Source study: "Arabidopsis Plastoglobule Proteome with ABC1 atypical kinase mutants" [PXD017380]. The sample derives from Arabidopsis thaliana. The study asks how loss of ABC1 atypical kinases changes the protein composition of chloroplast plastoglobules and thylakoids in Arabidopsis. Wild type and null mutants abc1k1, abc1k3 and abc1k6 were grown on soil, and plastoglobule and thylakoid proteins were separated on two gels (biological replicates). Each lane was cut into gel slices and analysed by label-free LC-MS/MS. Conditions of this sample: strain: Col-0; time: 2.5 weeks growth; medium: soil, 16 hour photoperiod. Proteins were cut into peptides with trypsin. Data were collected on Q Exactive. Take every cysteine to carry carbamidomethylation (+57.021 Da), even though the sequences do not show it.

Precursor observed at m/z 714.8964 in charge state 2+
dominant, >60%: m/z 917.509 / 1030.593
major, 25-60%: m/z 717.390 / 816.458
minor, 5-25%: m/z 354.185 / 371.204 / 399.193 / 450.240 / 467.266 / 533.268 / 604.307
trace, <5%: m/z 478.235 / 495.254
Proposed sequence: GNNLLTVIAGTAER, 0.90
Modified residues: none
Molecular formula: C60H105N19O21
Precursor error: +3.5 ppm
Cleavages seen: 6 of 13
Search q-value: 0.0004
Precursor neutral mass: 1427.778 Da
Cleavage: one end was not made by the enzyme
Explained peaks: 371.204 = a4 | 399.193 = b4 | 495.254 = b5-NH3 | 533.268 = y5 | 604.307 = y6 | 717.390 = y7 | 816.458 = y8 | 917.509 = y9 | 1030.593 = y10